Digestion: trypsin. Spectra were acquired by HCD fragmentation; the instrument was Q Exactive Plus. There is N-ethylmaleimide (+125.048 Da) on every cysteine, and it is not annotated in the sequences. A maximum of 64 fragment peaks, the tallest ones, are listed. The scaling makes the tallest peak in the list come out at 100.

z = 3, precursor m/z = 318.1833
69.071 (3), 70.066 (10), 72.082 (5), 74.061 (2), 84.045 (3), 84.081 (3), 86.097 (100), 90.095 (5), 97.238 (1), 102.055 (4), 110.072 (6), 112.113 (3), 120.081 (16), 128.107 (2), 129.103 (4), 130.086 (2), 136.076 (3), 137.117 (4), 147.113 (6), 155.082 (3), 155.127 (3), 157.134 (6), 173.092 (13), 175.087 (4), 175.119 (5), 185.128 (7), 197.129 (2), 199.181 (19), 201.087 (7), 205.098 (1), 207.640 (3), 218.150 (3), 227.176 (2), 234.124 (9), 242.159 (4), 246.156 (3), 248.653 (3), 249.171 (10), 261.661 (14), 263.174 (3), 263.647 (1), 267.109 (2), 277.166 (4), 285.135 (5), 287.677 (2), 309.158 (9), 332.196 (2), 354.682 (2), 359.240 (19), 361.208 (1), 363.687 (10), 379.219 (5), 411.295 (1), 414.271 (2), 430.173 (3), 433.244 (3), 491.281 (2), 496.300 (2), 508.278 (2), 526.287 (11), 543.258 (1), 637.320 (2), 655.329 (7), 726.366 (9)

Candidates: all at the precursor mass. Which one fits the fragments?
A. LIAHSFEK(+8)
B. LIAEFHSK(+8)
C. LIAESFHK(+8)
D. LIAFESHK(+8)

LIAEFHSK(+8), option B. Matched b and y ions stand at 5 for A, 9 for B, 7 for C and 6 for D.

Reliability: 0.99
Fragment assignments: 155.127 = y1 | 242.159 = y2 | 379.219 = y3 | 526.287 = y4 | 263.647 = y4^2 | 655.329 = y5 | 726.366 = y6 | 363.687 = y6^2 | 227.176 = b2 | 137.117 = y1-H2O | 361.208 = y3-H2O | 508.278 = y4-H2O | 637.320 = y5-H2O | 354.682 = y6-H2O^2 | 199.181 = a2 | 157.134 = internal IA-CO | 173.092 = internal AE-CO | 185.128 = internal IA | 201.087 = internal AE | 285.135 = internal FH | 84.045 = E-H2O immonium | 86.097 = L/I immonium | 102.055 = E immonium | 110.072 = H immonium | 120.081 = F immonium